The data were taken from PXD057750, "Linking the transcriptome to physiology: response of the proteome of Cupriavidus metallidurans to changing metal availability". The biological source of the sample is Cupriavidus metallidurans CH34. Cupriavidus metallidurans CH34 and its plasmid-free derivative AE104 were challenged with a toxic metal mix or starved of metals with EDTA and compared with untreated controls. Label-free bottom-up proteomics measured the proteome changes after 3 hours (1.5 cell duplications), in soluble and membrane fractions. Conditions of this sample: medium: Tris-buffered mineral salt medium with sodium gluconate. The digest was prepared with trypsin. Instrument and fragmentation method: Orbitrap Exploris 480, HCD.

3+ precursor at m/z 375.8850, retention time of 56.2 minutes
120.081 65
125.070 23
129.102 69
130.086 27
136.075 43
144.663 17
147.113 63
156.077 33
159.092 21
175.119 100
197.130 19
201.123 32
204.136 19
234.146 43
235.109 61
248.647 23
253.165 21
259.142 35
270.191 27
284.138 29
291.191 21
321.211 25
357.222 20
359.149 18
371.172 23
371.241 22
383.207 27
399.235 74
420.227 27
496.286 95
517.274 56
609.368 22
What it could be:
1) IREPLPWSK (99%)
Modifications: none; Theoretical neutral mass: 1124.6342 Da; Precursor mass error: -0.9 ppm; Protein match: Linear primary-alkylsulfatase (Rmet_5402, Q1LC65); Residues: 325-333; Taxon: Cupriavidus metallidurans; Residues whose order the peaks leave open: I1-R2
Assigned peaks:
m/z 129.102: y1-H2O
m/z 130.086: y1-NH3
m/z 147.113: y1
m/z 159.092: immonium W
m/z 234.146: y2
m/z 248.647: b4++
m/z 253.165: b2-NH3
m/z 259.142: y4++
m/z 270.191: b2
m/z 284.138: int. PW
m/z 371.172: int. PWS
m/z 371.241: a3
m/z 399.235: b3
m/z 420.227: y3
m/z 496.286: b4
m/z 517.274: y4
m/z 609.368: b5